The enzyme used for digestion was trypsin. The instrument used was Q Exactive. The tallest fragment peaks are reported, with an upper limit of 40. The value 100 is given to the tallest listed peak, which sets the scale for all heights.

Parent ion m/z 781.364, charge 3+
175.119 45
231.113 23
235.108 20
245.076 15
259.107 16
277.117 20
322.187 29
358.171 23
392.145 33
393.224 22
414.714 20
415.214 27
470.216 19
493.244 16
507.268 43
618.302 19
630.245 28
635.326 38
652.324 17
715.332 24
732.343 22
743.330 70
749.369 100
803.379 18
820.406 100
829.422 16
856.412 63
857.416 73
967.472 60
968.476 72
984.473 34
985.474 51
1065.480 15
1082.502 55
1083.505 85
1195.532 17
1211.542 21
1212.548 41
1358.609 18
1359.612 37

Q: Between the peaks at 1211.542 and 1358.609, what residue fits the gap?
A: Difference 147.067, in line with phenylalanine (F) (residue mass 147.068).

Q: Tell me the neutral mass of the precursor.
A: Multiplying (m/z − 1.00728) by 3 gives a neutral mass of 2341.070 Da.

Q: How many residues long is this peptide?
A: The peptide is 19 residues long.

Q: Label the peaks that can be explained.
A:
175.119,y1 +R
322.187,y2 +F
393.224,y3 +A
507.268,y4 +N
635.326,y5 +Q
749.369,y6 +N
820.406,y7 +A
967.472,y8 +F
1082.502,y9 +D
1211.542,y10 +E
1358.609,y11 +F
470.216,b4
630.245,b5 +C[Carbamidomethyl]
743.330,b6 +L
856.412,b7 +I
984.473,b8 +Q
618.302,y5-NH3
732.343,y6-NH3
803.379,y7-NH3
1065.480,y9-NH3
715.332,a6
245.076,int. ED
259.107,int. FE-H2O
277.117,int. FE
392.145,int. FED
968.476,y8+i

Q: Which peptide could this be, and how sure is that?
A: FGQHC[Carbamidomethyl]LIQFEDFANQNAFR
Confidence: 99%
Could also be: nothing close

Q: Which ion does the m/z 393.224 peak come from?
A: The signal at m/z 393.224 is annotated y3: the last 3 residues (AFR), charge 1+.

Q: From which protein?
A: Malic enzyme (M514_03287, A0A085NL52), residues 265 to 283 (not unique: other genes encoding it, 1).

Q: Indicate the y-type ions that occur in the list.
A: y1, y2, y3, y4, y5, y6, y7, y8, y9, y10 and y11.